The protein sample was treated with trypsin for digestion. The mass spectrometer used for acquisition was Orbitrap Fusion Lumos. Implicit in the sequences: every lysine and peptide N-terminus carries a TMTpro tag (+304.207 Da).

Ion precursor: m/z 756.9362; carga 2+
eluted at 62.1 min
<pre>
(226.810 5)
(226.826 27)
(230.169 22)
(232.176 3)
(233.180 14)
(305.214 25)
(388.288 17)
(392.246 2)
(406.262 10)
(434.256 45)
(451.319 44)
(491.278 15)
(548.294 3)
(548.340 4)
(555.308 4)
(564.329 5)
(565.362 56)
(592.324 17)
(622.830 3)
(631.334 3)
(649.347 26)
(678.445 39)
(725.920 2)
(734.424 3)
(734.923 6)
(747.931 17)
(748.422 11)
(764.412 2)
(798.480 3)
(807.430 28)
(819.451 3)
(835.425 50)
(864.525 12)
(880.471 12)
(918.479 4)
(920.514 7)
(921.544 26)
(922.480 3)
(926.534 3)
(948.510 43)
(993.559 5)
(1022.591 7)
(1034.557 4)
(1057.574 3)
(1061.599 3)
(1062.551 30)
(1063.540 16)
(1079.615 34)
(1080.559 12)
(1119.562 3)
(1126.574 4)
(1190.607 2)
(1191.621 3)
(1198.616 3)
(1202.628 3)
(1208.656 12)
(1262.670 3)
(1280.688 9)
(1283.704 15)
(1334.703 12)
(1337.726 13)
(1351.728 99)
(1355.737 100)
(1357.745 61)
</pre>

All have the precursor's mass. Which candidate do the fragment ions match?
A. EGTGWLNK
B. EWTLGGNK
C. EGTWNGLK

Final answer: A, EGTGWLNK. The b and y ions that match come to 14 for A, 6 for B and 8 for C.

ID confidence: very strong
Peaks accounted for:
305.214,cleaved tag
406.262,a1
434.256,b1
451.319,y1
491.278,b2
548.340,y2-NH3
564.329,a3
565.362,y2
592.324,b3
631.334,b4-H2O
649.347,b4
678.445,y3
747.931,prec-H2O++
748.422,prec-NH3++
807.430,a5
835.425,b5
864.525,y4
920.514,a6
921.544,y5
948.510,b6
1022.591,y6
1034.557,a7
1061.599,y7-H2O
1062.551,b7
1079.615,y7